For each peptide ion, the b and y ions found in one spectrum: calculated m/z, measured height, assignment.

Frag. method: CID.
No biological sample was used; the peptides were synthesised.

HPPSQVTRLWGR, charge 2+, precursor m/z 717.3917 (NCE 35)
232.140 6 y2
235.119 58 b2
323.669 1 b6++
332.172 3 b3
374.193 2 b7++
418.220 15 y3
419.204 3 b4
444.264 28 y7++
452.243 5 b8++
508.293 5 y8++
508.785 5 b9++
531.304 38 y4
547.262 19 b5
551.809 6 y9++
600.336 187 y10++
630.336 186 b11++
646.331 13 b6
648.862 999 y11++
687.405 89 y5
747.378 7 b7
788.453 11 y6
887.521 12 y7
903.480 21 b8
1015.580 7 y8
1016.564 12 b9
1102.612 77 y9
1199.664 63 y10
1202.643 15 b10
1259.664 41 b11
1296.717 11 y11

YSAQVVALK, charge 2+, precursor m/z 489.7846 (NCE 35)
147.113 53 y1
251.103 338 b2
260.197 66 y2
322.140 18 b3
329.218 4 y6++
331.234 260 y3
364.737 94 y7++
408.253 15 y8++
430.302 235 y4
450.198 93 b4
529.371 237 y5
549.267 80 b5
648.335 106 b6
657.429 240 y6
719.372 58 b7
728.466 999 y7
815.499 287 y8
832.456 136 b8

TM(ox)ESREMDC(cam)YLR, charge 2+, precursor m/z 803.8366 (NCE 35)
249.090 2 b2
288.203 7 y2
375.658 2 b6++
378.133 8 b3
429.186 7 y6++
441.178 6 b7++
451.266 13 y3
465.165 5 b4
571.758 27 y8++
611.297 999 y4
615.274 320 y9++
621.266 17 b5
660.239 8 b10++
679.795 31 y10++
726.324 58 y5
750.309 264 b6
753.313 15 y11++
857.364 42 y6
881.349 8 b7
986.407 40 y7
996.376 572 b8
1156.407 14 b9
1229.540 2 y9
1319.470 10 b10
1432.554 39 b11